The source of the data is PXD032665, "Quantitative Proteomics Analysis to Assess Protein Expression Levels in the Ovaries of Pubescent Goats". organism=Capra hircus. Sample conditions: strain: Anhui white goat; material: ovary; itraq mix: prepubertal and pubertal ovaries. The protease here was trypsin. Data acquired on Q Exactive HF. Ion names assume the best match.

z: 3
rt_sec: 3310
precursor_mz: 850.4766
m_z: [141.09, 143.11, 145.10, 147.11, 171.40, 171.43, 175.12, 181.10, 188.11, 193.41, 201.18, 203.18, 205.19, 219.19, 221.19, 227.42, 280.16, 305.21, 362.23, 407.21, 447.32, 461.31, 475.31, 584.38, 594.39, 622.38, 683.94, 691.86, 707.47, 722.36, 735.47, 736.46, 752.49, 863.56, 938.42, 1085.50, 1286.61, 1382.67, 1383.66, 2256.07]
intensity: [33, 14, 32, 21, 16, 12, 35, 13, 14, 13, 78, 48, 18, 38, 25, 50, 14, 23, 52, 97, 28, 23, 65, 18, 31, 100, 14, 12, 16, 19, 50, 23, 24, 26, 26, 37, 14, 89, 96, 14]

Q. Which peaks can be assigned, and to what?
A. [(622.38, "b3"), (407.21, "y3"), (1383.66, "y12 M+1"), (1382.67, "y12"), (475.31, "b2"), (362.23, "b1"), (735.47, "b4"), (1085.50, "y9"), (175.12, "y1"), (594.39, "a3"), (447.32, "a2"), (938.42, "y8"), (722.36, "y6"), (584.38, "b5++"), (707.47, "a4")]

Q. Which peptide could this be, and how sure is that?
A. [iTRAQ8plex]-GLFIK[iTRAQ8plex]PTVFSEVTDTMR
Confidence: 99%

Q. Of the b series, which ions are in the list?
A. b1, b2, b3, b4 and b5.

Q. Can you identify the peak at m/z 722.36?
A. m/z 722.36 corresponds to y6, i.e. the last 6 residues (VTDTMR), charge 1+.